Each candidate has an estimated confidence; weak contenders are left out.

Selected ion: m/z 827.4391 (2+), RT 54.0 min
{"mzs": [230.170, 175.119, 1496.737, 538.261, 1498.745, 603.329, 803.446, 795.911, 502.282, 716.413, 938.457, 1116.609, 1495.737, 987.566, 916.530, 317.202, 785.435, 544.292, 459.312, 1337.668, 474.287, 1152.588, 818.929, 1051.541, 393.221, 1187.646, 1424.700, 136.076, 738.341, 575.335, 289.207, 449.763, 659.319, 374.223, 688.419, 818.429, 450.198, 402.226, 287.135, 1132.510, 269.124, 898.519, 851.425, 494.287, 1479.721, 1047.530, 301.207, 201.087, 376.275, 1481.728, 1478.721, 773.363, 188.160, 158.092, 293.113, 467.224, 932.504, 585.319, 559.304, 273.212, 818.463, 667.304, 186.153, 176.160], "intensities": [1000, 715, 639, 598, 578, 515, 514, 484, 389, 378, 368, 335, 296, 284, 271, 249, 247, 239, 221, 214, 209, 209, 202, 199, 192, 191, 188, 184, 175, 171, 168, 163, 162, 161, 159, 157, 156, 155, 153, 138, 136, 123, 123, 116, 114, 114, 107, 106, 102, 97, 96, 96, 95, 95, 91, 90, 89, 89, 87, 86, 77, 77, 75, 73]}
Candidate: [TMT6plex]-SGQTISLAEAYER (0.99)
PTMs: a TMT 6/10/11-plex tag on the N-terminus
Chemical formula: C68[13C]4H117N18[15N]O25
Precursor mass error: +3.9 ppm
Source protein: Short stop, isoform H (shot, A1Z9J3)
Precursor neutral mass: 1652.864 Da
Residues whose order the peaks leave open: Y11-E12
Fragment ions: 136.08 immonium Y, 158.09 y1-NH3, 175.12 y1, 201.09 int. AE, 230.17 cleaved tag, 287.14 y2-NH3, 289.21 a1, 293.11 int. YE, 317.20 b1, 374.22 b2, 450.20 y3-NH3, 467.22 y3, 474.29 a3, 502.28 b3, 538.26 y4, 575.34 a4, 585.32 b4-H2O, 603.33 b4, 667.30 y5, 688.42 a5, 716.41 b5, 738.34 y6, 785.44 b6-H2O, 803.45 b6, 818.43 parent-H2O^2+, 818.93 parent-NH3^2+, 851.43 y7, 898.52 b7-H2O, 916.53 b7, 938.46 y8, 987.57 b8, 1051.54 y9, 1116.61 b9, 1152.59 y10, 1187.65 b10, 1337.67 y12

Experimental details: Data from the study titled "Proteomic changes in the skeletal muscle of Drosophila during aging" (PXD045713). Derived from Drosophila melanogaster. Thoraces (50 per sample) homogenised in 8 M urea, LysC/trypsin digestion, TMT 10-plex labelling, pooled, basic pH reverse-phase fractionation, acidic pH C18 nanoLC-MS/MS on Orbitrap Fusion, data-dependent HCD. Conditions of this sample: run type: fraction series; strain: w1118; material: thorax (skeletal muscle), male; mixed conditions: age 1 week and 8 weeks; fraction: 10. Peptides were produced with trypsin as the protease. Which instrument and fragmentation? Orbitrap Fusion and HCD.